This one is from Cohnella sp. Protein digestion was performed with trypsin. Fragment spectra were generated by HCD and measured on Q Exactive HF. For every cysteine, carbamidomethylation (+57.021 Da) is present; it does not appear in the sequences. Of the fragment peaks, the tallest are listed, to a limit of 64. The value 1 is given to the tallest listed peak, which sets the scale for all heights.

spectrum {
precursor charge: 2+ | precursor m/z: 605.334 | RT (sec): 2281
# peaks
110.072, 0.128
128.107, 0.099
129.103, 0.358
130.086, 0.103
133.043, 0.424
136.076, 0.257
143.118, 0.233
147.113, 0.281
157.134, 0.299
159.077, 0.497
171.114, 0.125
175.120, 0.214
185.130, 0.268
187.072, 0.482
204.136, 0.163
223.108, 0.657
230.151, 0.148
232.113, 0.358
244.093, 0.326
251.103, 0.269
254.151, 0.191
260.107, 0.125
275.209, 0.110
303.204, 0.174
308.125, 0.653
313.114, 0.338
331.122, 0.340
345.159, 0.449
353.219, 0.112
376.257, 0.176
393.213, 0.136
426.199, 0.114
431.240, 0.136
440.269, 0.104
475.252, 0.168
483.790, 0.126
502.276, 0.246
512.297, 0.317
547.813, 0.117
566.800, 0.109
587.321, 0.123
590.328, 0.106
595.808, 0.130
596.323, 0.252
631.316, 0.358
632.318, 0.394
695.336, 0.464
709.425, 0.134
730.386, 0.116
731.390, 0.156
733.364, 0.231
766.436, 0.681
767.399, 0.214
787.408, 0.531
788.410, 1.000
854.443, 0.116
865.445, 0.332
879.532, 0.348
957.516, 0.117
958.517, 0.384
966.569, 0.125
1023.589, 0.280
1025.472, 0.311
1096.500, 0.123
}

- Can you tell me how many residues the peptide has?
  Residues: 12.

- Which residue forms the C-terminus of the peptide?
  K (lysine).

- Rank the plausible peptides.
  DAGSLGGYITKK
Certainty: highly likely, 90%

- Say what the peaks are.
  y1-H2O at 129.103, y1-NH3 at 130.086, Y immonium at 136.076, y1 at 147.113, a2 at 159.077, b2 at 187.072, b3 at 244.093, y2 at 275.209, b4-H2O at 313.114, b4 at 331.122, y3 at 376.257, b5-H2O at 426.199, y8^2 at 440.269, y9^2 at 483.790, y10^2 at 512.297, y11^2 at 547.813, parent-H2O^2 at 596.323, y6 at 709.425, y8 at 879.532, y9 at 966.569, y10 at 1023.589

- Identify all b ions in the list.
  b2, b3 and b4.